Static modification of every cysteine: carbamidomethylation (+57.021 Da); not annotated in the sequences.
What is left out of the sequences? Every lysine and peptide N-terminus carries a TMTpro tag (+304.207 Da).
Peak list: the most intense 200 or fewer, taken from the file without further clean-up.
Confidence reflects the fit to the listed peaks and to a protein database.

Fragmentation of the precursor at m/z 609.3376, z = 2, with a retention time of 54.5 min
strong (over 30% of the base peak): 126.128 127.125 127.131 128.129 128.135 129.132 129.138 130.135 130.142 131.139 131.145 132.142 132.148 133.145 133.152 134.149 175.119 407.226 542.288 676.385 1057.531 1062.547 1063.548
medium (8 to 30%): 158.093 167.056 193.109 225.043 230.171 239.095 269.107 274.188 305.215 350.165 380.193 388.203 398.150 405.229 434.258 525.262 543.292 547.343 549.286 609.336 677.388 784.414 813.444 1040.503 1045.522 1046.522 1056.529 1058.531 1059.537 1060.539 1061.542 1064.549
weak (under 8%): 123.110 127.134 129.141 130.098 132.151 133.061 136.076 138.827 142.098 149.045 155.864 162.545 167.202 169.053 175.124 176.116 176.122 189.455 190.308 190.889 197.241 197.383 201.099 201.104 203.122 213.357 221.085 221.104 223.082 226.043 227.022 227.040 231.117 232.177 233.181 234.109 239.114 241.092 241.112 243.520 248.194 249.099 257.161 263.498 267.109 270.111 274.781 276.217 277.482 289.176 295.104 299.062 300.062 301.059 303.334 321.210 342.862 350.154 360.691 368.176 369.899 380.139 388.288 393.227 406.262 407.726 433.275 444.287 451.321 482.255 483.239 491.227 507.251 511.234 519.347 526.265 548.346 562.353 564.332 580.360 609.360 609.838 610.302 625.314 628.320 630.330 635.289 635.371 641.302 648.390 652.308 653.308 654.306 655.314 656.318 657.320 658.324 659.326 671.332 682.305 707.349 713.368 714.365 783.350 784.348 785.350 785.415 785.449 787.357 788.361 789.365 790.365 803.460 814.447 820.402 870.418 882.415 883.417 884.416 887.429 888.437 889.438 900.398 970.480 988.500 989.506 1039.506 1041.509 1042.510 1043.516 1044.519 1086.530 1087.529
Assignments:
y1 +R	175.119
y2 +V	274.188
y3 +M	405.229
y4 +H	542.288
y5 +E	671.332
y6 +L	784.414
b1 +E	434.258
b2 +L	547.343
b3 +E	676.385
b4 +H	813.444
b4++	407.226
y1-NH3	158.093
y2-NH3	257.161
y3-NH3	388.203
y4-NH3	525.262
y5-NH3	654.306
a1	406.262
a2	519.347
a3	648.390
a4	785.449
precursor++	609.336
internal MV-CO	203.122
internal MV	231.117
internal EH-CO	239.114
internal HM-CO	241.112
internal EH-H2O	249.099
internal EH	267.109
internal HM	269.107
internal HMV	368.176
internal EHM-H2O	380.139
internal LEH	380.193
internal EHM	398.150
internal LEHM	511.234
intact tag	305.215
reporter	126.128
reporter	127.125
reporter	127.131
reporter	127.134
reporter	128.129
reporter	128.135
reporter	129.132
reporter	129.138
reporter	129.141
reporter	130.135
reporter	130.142
reporter	131.139
reporter	131.145
reporter	132.142
reporter	132.148
reporter	132.151
reporter	133.145
reporter	133.152
reporter	134.149
y1 isotope	176.122
internal HM isotope	270.111
b4++ isotope	407.726
y4-NH3 isotope	526.265
y4 isotope	543.292
b2 isotope	548.346
precursor++ isotope	609.838
b3 isotope	677.388
y6 isotope	785.415
b4 isotope	814.447
Potential peptides:
  ELEHMVR	confident
Formula: C46[13C]7H89N13[15N]2O15S | Explained intensity: 74% | Bond coverage: 6 of 6 | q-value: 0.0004 | Neutral mass: 1216.661 Da

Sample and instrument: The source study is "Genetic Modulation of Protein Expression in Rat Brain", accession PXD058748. The sample originates from Rattus norvegicus. Sample conditions: material: whole brain. Enzyme used for proteolysis: trypsin. The fragmentation method was HCD, and the measurements were made on Orbitrap Fusion.